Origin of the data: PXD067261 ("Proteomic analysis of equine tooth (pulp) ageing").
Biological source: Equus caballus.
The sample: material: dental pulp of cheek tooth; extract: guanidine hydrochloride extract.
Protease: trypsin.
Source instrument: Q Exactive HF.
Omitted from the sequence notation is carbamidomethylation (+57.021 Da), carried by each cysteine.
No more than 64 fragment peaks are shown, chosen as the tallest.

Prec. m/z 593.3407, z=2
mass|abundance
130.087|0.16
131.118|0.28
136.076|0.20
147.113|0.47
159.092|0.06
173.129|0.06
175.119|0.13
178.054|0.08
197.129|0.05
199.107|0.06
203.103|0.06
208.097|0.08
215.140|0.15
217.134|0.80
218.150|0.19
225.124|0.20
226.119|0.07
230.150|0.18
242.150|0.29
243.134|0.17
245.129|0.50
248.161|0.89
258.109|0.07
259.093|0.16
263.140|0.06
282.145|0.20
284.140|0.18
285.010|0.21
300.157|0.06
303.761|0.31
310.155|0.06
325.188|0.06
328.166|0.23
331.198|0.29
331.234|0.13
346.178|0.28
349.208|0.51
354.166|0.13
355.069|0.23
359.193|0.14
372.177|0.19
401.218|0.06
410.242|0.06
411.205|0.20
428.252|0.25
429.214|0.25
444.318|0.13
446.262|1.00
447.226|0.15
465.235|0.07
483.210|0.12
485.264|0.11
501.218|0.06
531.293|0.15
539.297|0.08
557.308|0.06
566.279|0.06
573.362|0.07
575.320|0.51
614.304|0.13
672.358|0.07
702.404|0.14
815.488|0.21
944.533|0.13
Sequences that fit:
- IQELEELLAK 0.99
Modifications: none
Error: +1.3 ppm
Explained intensity: 18%
Bond coverage: 8 of 9
Source protein: Lamin-B1 (LMNB1, F6UCU8)
Observed mass: 1184.667 Da
Order taken from the database: I1-Q2
Fragment ions:
ion	m/z
y1-NH3	130.087
y1	147.113
y2	218.150
b2-NH3	225.124
b2	242.150
y3	331.234
b3-NH3	354.166
y4	444.318
y5	573.362
y6	702.404
y7	815.488
y8	944.533